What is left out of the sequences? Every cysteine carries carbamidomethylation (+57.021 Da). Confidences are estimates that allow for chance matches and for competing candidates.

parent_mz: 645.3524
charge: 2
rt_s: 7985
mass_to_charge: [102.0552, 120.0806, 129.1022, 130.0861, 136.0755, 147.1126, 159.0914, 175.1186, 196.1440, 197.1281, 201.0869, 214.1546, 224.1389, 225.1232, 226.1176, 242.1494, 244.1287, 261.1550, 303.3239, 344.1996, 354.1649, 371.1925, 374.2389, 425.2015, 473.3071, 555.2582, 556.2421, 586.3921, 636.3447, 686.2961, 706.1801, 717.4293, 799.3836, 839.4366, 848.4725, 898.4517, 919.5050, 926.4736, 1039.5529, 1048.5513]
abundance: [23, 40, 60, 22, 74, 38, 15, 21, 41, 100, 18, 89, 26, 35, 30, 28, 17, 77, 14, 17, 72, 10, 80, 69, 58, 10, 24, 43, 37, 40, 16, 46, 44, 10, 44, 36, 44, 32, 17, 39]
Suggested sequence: QLEAMMLVLNK (confidence 0.99)
Chemical formula: C56H100N14O16S2
Calculated mass: 1288.6883 Da
Precursor mass error: +1.5 ppm
Share of listed intensity explained: 74%
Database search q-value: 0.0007
Observed mass: 1288.690 Da
Order taken from the database: Q1-L2
Peak labels:
102.0552: imm(E)
129.1022: y1-H2O
130.0861: y1-NH3
147.1126: y1
201.0869: int. EA
214.1546: a2
224.1389: b2-H2O
225.1232: b2-NH3
242.1494: b2
244.1287: y2-NH3
261.1550: y2
344.1996: int. MLV
354.1649: b3-NH3
371.1925: b3
374.2389: y3
425.2015: b4-NH3
473.3071: y4
555.2582: b5-H2O
556.2421: b5-NH3
586.3921: y5
636.3447: precursor-H2O++
686.2961: b6-H2O
717.4293: y6
799.3836: b7-H2O
848.4725: y7
898.4517: b8-H2O
919.5050: y8
1048.5513: y9

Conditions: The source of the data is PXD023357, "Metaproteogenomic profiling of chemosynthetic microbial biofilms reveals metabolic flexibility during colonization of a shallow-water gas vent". Recorded for this sample: organism: microbial mat metagenome (Epsilon- and Gammaproteobacteria); material: filamentous microbial biofilm; setting: shallow-water marine gas vent, about 3 m depth; extract: total protein, Laemmli buffer and urea, in-gel trypsin digest; method: label-free nanoLC-MS/MS, C18, Q Exactive HF, data-dependent acquisition. Protease for the digest: trypsin.